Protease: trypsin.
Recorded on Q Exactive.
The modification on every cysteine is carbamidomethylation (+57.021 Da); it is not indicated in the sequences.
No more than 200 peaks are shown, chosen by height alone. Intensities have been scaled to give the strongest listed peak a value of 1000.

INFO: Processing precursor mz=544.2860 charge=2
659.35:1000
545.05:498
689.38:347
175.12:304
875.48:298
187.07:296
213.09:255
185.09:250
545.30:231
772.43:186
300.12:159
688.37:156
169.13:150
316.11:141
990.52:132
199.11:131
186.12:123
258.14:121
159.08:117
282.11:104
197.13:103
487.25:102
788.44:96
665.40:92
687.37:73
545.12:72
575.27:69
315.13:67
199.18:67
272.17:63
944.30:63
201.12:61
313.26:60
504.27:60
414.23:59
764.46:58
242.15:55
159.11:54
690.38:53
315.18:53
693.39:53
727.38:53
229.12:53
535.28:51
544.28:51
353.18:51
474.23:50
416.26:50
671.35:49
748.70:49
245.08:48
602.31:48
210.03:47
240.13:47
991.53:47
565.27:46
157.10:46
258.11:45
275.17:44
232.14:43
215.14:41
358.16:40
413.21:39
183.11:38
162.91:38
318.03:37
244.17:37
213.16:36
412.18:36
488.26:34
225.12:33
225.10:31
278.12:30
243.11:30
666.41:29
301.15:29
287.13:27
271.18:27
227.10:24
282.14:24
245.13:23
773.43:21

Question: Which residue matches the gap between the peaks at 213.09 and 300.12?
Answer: The gap equals 87.03 and corresponds to serine (S), which has a residue mass of 87.03.

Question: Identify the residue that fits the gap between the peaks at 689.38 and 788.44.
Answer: With a residue mass of 99.07, valine (V) matches the gap of 99.06.

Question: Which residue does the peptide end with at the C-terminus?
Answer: That is lysine (K).

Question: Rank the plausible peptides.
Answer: PDSVGKDIEK
Confidence: 0.99

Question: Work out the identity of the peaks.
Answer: 185.09 a2, 213.09 b2, 258.14 y2-18, 282.11 b3-18, 300.12 b3, 301.15 int(GKD), 358.16 int(DIE), 487.25 y9-17^2, 504.27 y4, 535.28 prec-18^2, 689.38 y6, 690.38 y6 13C, 788.44 y7, 875.48 y8, 990.52 y9, 991.53 y9 13C

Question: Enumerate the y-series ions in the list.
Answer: y4, y6, y7, y8 and y9.